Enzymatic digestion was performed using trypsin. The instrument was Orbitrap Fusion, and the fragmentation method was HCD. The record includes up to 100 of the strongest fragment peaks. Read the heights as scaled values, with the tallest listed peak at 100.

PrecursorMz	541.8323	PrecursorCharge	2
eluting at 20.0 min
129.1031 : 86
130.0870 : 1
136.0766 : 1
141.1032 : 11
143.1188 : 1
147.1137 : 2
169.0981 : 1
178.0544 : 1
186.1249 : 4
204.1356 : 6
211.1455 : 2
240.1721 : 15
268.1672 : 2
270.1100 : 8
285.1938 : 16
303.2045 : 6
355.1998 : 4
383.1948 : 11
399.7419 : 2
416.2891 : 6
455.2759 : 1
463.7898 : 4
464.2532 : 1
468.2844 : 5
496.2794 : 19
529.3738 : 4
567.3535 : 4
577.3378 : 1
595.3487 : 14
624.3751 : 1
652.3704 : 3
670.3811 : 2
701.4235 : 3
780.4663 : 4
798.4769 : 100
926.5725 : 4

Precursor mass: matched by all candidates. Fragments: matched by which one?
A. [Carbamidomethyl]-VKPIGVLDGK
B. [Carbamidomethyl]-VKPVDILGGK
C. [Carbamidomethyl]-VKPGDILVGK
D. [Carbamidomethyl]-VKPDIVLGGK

Selected: C, [Carbamidomethyl]-VKPGDILVGK. Matched b and y ions per candidate: 8 for A, 8 for B, 12 for C and 8 for D.

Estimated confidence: 0.85
Labelled peaks: {"129.1031": "a1", "130.0870": "y1-17", "147.1137": "y1", "186.1249": "y2-18", "204.1356": "y2", "268.1672": "b2-17", "270.1100": "int PGD", "285.1938": "b2", "303.2045": "y3", "383.1948": "int PGDI", "399.7419": "y8^2", "416.2891": "y4", "455.2759": "y9-17^2", "463.7898": "y9^2", "496.2794": "int PGDIL", "529.3738": "y5", "595.3487": "int PGDILV", "701.4235": "y7", "780.4663": "b7", "798.4769": "y8", "926.5725": "y9"}